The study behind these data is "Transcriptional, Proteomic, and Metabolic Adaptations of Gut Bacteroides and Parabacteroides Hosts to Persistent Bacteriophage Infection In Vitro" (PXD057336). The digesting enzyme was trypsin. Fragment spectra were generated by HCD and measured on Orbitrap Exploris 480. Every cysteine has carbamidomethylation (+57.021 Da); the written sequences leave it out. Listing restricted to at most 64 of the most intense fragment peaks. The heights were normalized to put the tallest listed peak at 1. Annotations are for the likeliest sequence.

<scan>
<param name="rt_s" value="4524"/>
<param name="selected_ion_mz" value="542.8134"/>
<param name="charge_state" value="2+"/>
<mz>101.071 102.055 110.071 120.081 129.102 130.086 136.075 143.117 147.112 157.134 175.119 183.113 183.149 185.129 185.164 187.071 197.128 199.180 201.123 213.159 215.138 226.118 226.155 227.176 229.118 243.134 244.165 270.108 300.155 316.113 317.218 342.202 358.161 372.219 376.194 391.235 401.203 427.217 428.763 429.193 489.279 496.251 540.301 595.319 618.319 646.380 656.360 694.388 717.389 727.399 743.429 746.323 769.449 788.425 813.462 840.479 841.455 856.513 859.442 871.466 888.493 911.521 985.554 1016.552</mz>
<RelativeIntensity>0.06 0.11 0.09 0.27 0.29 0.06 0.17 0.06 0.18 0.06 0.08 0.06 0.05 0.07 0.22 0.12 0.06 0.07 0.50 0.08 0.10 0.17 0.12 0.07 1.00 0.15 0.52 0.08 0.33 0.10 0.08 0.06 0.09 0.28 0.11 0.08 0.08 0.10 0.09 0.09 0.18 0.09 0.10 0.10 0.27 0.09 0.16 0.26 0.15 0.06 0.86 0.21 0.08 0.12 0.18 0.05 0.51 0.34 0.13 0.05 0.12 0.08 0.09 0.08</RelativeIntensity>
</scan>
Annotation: 147.112 y1 +K, 317.218 y3 +LG, 646.380 y6 +SEL, 743.429 y7 +P, 372.219 y7^2, 856.513 y8 +L, 428.763 y8^2, 985.554 y9 +E, 229.118 b2 +VE, 342.202 b3 +L, 129.102 y1-H2O, 130.086 y1-NH3, 201.123 a2, 427.217 int ELPS, 540.301 int PSELL, 102.055 imm. E
Hits: {"VELPSELLGK": "almost certain"}
Mods: none
Chemical formula: C49H85N11O16
Monoisotopic mass: 1083.6176 Da
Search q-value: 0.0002
Taxon: Bacteroides intestinalis
Likely also present: IKDDAIIAAVELSNR [z=3] - 175.119 y1, 376.194 y3, 489.279 y4, 618.319 y5, 656.360 b6, 717.389 y6, 769.449 b7, 788.425 y7, 840.479 b8, 911.521 b9